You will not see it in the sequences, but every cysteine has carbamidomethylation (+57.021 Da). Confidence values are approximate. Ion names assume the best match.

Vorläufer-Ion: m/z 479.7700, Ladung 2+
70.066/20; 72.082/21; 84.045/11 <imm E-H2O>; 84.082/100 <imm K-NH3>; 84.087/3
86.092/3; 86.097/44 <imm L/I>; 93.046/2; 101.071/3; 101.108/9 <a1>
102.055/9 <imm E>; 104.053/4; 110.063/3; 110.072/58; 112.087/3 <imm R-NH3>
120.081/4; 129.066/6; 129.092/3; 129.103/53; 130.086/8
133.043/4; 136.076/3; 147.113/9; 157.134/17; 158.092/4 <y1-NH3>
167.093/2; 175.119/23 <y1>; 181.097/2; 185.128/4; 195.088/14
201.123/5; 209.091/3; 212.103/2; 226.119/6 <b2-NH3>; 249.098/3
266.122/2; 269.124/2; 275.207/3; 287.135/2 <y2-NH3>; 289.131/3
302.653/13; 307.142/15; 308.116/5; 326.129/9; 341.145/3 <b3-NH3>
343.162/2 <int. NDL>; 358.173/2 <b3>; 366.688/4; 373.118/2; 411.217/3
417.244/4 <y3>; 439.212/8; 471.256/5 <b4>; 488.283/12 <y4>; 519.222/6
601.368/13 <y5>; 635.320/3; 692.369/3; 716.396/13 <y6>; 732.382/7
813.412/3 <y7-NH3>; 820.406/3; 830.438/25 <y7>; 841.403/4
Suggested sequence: KNDLALER
Posterior probability: 99%
Mods: none
Elemental formula: C40H71N13O14
Calculated monoisotopic mass: 957.5243 Da
Mass error: +1.1 ppm
Cleavages seen: 6 of 7
Residues the ladder does not order: L6-E7

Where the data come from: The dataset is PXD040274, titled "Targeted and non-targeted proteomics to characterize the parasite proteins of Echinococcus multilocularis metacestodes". The sample was sourced from Echinococcus multilocularis. Recorded for this sample: material: metacestode vesicle tissue; method: nanoLC C18, Q Exactive, data-dependent label-free. The digest was prepared with trypsin. Peptides were fragmented with HCD.